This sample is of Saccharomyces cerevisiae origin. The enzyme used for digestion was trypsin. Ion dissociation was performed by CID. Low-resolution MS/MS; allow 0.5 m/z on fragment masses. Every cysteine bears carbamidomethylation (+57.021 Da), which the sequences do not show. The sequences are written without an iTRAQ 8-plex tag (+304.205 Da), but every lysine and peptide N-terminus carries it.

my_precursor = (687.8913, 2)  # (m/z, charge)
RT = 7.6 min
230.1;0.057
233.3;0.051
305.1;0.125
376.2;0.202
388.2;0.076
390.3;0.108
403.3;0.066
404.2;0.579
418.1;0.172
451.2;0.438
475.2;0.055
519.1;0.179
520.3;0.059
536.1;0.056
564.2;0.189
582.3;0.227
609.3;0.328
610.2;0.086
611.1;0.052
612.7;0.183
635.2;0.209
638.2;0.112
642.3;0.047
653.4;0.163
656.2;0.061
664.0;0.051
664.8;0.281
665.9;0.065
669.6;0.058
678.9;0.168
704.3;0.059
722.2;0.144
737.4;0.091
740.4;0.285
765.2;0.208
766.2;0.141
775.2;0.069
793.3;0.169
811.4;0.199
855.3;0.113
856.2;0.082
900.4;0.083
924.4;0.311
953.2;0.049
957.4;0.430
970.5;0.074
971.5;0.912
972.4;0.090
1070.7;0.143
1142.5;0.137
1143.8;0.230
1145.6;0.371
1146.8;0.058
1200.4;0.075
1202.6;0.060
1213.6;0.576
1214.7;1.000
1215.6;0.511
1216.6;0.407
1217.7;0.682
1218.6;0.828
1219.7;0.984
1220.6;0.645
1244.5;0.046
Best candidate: VCASAMK
Certainty: 0.99
Competing matches: n/a
Modified residues: only the fixed ones | Elemental formula: C44[13C]14H103N15[15N]2O16S2 | Error: +4.4 ppm | Matched intensity: 28% | From protein: Acetyl-CoA acetyltransferase (ERG10, P41338) | Residues: 90-96 | Protein's organism: Saccharomyces cerevisiae | Residues the ladder does not order: none
Assigned peaks: 376.2 [a1] | 404.2 [b1] | 451.2 [y1] | 564.2 [b2] | 582.3 [y2] | 635.2 [b3] | 653.4 [y3] | 678.9 [p-H2O++] | 704.3 [b4-H2O] | 740.4 [y4] | 793.3 [b5] | 811.4 [y5] | 924.4 [b6] | 971.5 [y6] | 972.4 [y6 isotope]